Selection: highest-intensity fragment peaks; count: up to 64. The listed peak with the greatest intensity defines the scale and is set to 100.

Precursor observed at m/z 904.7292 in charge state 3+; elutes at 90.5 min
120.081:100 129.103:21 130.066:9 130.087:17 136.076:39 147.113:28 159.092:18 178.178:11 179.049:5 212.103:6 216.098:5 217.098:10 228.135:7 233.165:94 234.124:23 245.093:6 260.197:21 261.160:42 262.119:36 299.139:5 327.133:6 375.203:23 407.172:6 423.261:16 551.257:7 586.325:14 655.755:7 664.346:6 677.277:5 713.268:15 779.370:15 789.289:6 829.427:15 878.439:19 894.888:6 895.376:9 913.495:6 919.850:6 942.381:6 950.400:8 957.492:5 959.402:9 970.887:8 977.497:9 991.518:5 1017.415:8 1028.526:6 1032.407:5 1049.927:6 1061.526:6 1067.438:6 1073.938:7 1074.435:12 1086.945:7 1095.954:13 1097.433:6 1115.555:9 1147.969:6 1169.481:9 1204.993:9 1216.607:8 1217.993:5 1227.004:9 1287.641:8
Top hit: IFNFGTDEYANDATSAQGWYYLK + a calcium ion in place of two protons (+37.947 Da) (site open), probability 90%
Labelled peaks: 147.113 (y1); 260.197 (y2); 423.261 (y3); 586.325 (y4); 829.427 (y6); 957.492 (y7); 1028.526 (y8); 1115.555 (y9); 1216.607 (y10); 1287.641 (y11); 894.888 (y15 2+); 959.402 (y16 2+); 1067.438 (y18 2+); 1095.954 (y19 2+); 1169.481 (y20 2+); 261.160 (b2); 375.203 (b3); 129.103 (y1-H2O); 130.087 (y1-NH3); 950.400 (y16-H2O 2+); 1086.945 (y19-H2O 2+); 1217.993 (y21-NH3 2+); 233.165 (a2); 234.124 (internal FN-CO); 262.119 (internal FN); 299.139 (internal YY-CO); 327.133 (internal YY); 407.172 (internal GWY); 120.081 (F immonium); 136.076 (Y immonium); 159.092 (W immonium)

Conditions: Proteolytic enzyme: trypsin. MS/MS on Orbitrap Fusion Lumos, fragmentation by HCD.